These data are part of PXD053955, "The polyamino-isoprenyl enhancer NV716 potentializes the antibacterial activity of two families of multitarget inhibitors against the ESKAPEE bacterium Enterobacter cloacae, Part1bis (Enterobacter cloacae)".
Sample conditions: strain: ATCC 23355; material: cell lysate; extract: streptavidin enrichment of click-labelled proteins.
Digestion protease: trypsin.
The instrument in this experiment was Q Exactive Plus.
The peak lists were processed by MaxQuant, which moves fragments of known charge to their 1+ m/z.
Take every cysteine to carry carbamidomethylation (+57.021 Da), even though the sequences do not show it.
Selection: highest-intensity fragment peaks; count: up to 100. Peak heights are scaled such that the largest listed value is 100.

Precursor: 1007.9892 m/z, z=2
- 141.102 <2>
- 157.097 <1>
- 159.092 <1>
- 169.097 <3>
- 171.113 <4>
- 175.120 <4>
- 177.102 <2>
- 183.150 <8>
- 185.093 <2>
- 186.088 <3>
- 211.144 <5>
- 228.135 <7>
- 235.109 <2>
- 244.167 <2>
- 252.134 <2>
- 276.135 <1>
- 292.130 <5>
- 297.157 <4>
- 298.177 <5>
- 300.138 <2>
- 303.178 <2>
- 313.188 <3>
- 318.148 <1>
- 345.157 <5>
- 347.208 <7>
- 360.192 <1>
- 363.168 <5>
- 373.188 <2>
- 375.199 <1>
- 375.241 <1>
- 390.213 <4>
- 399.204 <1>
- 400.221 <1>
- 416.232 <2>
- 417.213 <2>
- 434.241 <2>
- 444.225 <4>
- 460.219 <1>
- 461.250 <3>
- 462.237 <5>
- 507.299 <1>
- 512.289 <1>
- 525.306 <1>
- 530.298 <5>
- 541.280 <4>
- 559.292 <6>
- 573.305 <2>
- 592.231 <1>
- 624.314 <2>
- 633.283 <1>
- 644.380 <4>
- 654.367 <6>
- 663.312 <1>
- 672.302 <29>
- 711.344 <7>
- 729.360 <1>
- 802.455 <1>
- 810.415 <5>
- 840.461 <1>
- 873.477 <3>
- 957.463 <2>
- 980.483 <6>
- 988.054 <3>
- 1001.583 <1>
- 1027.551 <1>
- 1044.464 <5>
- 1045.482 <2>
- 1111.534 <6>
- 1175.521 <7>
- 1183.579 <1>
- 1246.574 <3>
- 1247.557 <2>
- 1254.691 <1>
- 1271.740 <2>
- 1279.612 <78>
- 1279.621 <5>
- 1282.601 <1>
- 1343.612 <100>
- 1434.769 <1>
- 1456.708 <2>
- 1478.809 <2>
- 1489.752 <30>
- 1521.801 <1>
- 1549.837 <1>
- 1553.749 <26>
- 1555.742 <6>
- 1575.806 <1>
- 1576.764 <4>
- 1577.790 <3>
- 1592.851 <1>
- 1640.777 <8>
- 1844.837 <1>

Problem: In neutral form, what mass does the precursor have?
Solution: Multiplying (m/z − 1.00728) by 2 gives a neutral mass of 2013.964 Da.

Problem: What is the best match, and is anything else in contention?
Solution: VAGFSPIPAMSM(ox)VSYASGAR
ID confidence: very high, 98%

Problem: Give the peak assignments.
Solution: 175.12 is y1; 303.18 is y3; 390.21 is y4; 461.25 is y5; 624.31 is y6; 711.34 is y7; 810.42 is y8; 957.46 is y9; 1044.46 is y10; 1175.52 is y11; 1246.57 is y12; 1343.61 is y13; 672.30 is y13 2+; 1456.71 is y14; 1553.75 is y15; 1640.78 is y16; 1844.84 is y18; 171.11 is b2; 228.14 is b3; 375.20 is b4; 462.24 is b5; 559.29 is b6; 840.46 is b9; 373.19 is y4-NH3; 980.48 is y10-CH4SO; 1279.61 is y13-CH4SO; 663.31 is y13-H2O 2+; 1489.75 is y15-CH4SO; 444.23 is b5-H2O; 541.28 is b6-H2O; 654.37 is b7-H2O; 347.21 is a4; 434.24 is a5; 141.10 is int(PA-CO); 157.10 is int(SP-CO); 169.10 is int(PA); 183.15 is int(PI-CO); 185.09 is int(SP); 211.14 is int(PI); 235.11 is int(FS); 276.14 is int(AGF); 292.13 is int(GFS); 298.18 is int(SPI); 300.14 is int(PAM); 363.17 is int(AGFS)

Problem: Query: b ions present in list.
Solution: b2, b3, b4, b5, b6 and b9.